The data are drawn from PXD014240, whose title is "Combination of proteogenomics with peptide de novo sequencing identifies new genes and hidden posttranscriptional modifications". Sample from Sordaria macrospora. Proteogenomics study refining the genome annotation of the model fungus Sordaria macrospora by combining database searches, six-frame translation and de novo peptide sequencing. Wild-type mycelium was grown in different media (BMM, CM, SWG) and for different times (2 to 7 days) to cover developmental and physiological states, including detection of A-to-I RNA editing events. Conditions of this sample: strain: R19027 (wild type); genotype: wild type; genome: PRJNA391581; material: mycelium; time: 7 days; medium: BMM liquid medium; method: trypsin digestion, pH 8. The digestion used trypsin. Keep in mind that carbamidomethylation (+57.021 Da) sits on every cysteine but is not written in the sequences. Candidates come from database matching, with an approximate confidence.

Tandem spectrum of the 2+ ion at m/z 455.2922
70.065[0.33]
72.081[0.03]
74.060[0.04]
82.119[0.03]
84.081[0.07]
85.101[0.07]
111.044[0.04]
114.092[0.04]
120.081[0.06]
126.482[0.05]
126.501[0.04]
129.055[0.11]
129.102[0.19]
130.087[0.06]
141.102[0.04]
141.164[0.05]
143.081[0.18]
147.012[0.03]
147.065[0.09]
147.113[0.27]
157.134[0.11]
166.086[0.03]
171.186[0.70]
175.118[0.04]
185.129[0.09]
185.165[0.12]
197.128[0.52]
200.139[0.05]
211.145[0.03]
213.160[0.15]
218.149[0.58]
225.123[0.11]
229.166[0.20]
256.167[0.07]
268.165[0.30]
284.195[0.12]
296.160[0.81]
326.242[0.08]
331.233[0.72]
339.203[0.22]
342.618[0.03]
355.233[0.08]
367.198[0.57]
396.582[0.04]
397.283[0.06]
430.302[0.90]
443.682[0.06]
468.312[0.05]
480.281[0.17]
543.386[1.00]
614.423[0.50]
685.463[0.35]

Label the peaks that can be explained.
147.113: y1 +K, 218.149: y2 +A, 331.233: y3 +L, 430.302: y4 +V, 543.386: y5 +L, 614.423: y6 +A, 685.463: y7 +A, 225.123: b2 +(-17.03)-QL, 296.160: b3 +A, 367.198: b4 +A, 480.281: b5 +L, 129.102: y1-H2O, 130.087: y1-NH3, 200.139: y2-H2O, 197.128: a2, 268.165: a3, 339.203: a4, 143.081: internal AA, 157.134: internal LA-CO, 185.129: internal LA, 185.165: internal LV-CO, 213.160: internal LV, 256.167: internal LAA, 284.195: internal ALV, 326.242: internal LVL, 355.233: internal AALV, 397.283: internal ALVL, 72.081: imm. V, 84.081: imm. K-NH3

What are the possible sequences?
(-17.03)-QLAALVLAK
Estimated confidence: near certain
Close rivals: nothing close